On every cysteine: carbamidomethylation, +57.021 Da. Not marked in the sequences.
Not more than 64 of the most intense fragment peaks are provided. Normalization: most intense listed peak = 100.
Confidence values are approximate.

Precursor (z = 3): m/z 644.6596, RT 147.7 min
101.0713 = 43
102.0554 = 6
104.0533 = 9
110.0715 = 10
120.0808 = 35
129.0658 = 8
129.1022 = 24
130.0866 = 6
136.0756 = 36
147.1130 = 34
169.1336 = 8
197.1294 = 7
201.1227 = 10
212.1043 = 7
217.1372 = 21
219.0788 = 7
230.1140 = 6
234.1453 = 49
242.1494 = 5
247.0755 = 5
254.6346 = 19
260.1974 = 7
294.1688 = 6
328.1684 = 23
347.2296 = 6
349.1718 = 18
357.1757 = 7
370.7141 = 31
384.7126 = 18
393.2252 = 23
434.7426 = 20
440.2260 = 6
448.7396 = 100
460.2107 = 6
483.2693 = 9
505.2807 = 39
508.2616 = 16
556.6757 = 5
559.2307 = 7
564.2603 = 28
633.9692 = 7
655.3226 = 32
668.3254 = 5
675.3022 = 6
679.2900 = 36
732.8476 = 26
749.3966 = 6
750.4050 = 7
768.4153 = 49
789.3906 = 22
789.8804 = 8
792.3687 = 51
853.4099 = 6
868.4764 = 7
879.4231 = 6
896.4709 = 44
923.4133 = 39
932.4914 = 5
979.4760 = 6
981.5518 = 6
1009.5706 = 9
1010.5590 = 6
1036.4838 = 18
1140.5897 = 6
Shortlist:
* HRVDFLQLMIDSQN(+0.98)SK [98%]
Modified residues: deamidation on N14
Chemical formula: C83H134N24O27S
Monoisotopic mass: 1930.9571 Da
Precursor mass error: -0.1 ppm
Bond coverage: 12 of 15
Precursor neutral mass: 1930.957 Da
Order taken from the database: H1-R2, V3-D4, S12-Q13
Annotation: y1 (147.1130), y2 (234.1453), y3 (349.1718), y5 (564.2603), y6 (679.2900), y7 (792.3687), y8 (923.4133), y9 (1036.4838), b2 (294.1688), b4 (508.2616), b4²⁺ (254.6346), b5 (655.3226), b5²⁺ (328.1684), b6 (768.4153), b6²⁺ (384.7126), b7 (896.4709), b7²⁺ (448.7396), b8 (1009.5706), b8²⁺ (505.2807), b9 (1140.5897), y1-H2O (129.1022), y1-NH3 (130.0866), y4-NH3 (460.2107), y4-H2O²⁺ (230.1140), b6-H2O (750.4050), b7-NH3²⁺ (440.2260), a7 (868.4764), internal LQ (242.1494), immonium Q (101.0713), immonium M (104.0533), immonium H (110.0715), immonium F (120.0808)

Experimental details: The sample under study is from Homo sapiens. Recorded for this sample: method: Q Exactive, LC-MS/MS. Proteins were digested with trypsin. Fragmented by HCD.